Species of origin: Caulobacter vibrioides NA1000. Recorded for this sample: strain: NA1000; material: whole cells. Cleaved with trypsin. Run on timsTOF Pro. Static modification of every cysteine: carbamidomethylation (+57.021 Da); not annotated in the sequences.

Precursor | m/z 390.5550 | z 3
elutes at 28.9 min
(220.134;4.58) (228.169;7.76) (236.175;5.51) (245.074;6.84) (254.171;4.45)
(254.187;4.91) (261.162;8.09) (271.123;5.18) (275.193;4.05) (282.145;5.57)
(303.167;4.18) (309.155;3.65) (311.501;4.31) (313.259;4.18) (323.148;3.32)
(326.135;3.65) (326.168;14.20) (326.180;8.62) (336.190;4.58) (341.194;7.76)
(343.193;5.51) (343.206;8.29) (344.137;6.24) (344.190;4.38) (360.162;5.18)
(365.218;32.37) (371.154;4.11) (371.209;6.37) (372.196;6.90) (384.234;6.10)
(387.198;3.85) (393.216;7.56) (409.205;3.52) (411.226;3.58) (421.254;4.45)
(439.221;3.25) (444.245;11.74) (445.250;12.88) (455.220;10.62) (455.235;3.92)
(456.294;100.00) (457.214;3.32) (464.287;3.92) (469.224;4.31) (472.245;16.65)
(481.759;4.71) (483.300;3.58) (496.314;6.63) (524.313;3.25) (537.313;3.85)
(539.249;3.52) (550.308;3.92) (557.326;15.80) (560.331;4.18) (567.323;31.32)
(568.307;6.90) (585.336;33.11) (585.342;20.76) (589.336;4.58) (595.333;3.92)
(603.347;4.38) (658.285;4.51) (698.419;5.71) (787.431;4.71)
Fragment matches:
220.134	y(4)-NH3++
228.169	b(2)
245.074	internal DE
326.168	b(3)-NH3
326.180	y(3)-NH3
341.194	y(6)-NH3++
343.193	b(3)
343.206	y(3)
411.226	internal ELS(-h2o)V
444.245	a(4)
455.220	b(4)-NH3
456.294	y(4)
472.245	b(4)
557.326	a(5)
567.323	b(5)-H2O
568.307	b(5)-NH3
585.336	b(5)
698.419	y(6)
Rank 1: KVDELELS(-h2o)VR (85%) / another sequence or form (15%)
Modified residues: dehydration on S8
Mass error: -1.7 ppm
Matched intensity: 53%
Taxon: Caulobacter vibrioides